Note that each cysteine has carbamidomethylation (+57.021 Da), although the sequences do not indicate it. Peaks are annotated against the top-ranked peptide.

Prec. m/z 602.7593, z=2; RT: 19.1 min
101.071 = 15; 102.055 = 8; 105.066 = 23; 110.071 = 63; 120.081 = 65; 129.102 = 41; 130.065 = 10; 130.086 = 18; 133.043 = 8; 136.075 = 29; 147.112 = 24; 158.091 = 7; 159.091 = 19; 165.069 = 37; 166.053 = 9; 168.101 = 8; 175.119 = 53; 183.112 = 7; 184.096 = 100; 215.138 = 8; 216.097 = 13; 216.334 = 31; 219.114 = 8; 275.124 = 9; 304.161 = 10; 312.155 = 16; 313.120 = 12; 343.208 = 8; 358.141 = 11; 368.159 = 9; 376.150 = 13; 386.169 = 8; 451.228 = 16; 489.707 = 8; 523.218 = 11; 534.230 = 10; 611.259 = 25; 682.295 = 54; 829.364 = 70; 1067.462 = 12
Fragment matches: 102.055 is immonium E, 120.081 is immonium F, 133.043 is immonium C(cam), 158.091 is y1-NH3, 175.119 is y1, 304.161 is y2, 312.155 is b2-CH4SO, 358.141 is b2-H2O, 376.150 is b2, 451.228 is y3, 523.218 is b3, 611.259 is y4, 682.295 is y5, 829.364 is y6
ID: M(+15.99)K(+100.02)FACFER
P(correct): 0.90
Alternatives: none close
Modified residues: oxidation on M1 and succinylation on K2
Theoretical neutral mass: 1203.5053 Da
Precursor error: -1.0 ppm
Intensity explained: 41%
Cleavages seen: 6 of 7
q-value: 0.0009
Source protein: Solute carrier family 25 member 3 (Slc25a3, Q8VEM8)
Protein positions: 228-235
Termini: one end was not made by the enzyme
Order taken from the database: M1-K2

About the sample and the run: Sample species: Mus musculus. The sample: strain: C57BL/6; material: brain tissue; treatment: sham (saline injection); time: 3 days after surgery; extract: succinyllysine-enriched peptides. enzyme=trypsin. These are HCD spectra acquired on Q Exactive HF.